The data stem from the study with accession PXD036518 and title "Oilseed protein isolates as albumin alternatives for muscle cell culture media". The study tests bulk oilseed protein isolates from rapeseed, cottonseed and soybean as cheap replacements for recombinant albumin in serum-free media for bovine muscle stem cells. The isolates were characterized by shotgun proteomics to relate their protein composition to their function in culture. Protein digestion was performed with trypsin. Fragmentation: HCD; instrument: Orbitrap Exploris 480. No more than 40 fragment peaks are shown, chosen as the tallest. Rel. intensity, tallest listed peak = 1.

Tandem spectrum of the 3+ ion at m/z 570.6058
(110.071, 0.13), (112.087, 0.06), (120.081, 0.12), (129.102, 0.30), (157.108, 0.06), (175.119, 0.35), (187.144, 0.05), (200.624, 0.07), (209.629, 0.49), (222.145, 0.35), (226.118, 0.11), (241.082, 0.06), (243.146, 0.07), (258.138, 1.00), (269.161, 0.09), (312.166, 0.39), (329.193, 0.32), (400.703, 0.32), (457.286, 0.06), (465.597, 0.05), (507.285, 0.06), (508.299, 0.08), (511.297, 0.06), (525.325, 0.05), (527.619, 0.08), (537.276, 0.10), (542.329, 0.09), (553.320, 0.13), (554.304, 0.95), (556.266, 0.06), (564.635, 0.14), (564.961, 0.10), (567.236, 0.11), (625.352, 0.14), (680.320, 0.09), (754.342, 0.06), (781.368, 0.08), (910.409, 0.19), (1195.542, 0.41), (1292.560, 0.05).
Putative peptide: RSRN[+0.9840]GIDETIC[+57.0215]TMR (very strong)
Theoretical neutral mass: 1708.7985 Da
Mass error: -1.7 ppm
Share of listed intensity explained: 37%
Cleavages seen: 7 of 13
From protein: Glycinin G2 (GY2, P04405)
Protein positions: 297-310
Marked peaks:
112.087 R-NH3 immonium
157.108 y1-H2O
175.119 y1
200.624 b3 2+
258.138 b4 2+
400.703 b7 2+
567.236 y4
680.320 y5
781.368 y6
910.409 y7
1195.542 y10
1292.560 y11-H2O